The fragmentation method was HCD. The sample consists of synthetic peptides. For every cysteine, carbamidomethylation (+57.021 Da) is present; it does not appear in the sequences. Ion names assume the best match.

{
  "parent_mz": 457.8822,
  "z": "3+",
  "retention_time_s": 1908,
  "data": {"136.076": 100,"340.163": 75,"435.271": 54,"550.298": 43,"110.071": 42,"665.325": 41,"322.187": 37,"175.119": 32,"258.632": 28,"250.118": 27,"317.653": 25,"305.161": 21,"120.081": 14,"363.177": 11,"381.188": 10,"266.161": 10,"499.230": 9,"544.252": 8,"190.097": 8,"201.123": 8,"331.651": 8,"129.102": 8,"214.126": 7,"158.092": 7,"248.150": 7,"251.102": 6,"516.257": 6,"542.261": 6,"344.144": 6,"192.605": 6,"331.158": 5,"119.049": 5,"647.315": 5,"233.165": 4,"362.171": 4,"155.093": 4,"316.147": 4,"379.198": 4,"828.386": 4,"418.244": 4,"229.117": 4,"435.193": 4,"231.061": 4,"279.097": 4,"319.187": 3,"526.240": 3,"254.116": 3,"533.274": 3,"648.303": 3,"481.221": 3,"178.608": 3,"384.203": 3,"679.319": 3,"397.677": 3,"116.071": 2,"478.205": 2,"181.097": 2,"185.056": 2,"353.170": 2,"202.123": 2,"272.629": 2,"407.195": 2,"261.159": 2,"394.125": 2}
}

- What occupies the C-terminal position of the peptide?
  R, arginine.

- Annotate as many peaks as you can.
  {"110.071": "H immonium", "120.081": "F immonium", "136.076": "Y immonium", "158.092": "y1-NH3", "175.119": "y1", "201.123": "int(DL-CO)", "229.117": "int(DL)", "231.061": "int(DD)", "233.165": "int(LF-CO)", "248.150": "b2-H2O", "251.102": "int(DY-CO)", "261.159": "int(LF)", "266.161": "b2", "272.629": "b4++", "279.097": "int(DY)", "305.161": "y2-NH3", "322.187": "y2", "344.144": "int(DDL)", "363.177": "b3-H2O", "381.188": "b3", "394.125": "int(YDD)", "407.195": "int(KDY)", "418.244": "y3-NH3", "435.271": "y3", "516.257": "a4", "526.240": "b4-H2O", "533.274": "y4-NH3", "544.252": "b4", "550.298": "y4", "647.315": "y5-H2O", "648.303": "y5-NH3", "665.325": "y5", "828.386": "y6"}

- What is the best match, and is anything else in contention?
  HKDYYDDLFR (0.99)

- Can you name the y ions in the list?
  y1, y2, y3, y4, y5 and y6.

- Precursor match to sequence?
  By calculation the m/z is 457.8824, which means an error of -0.5 ppm.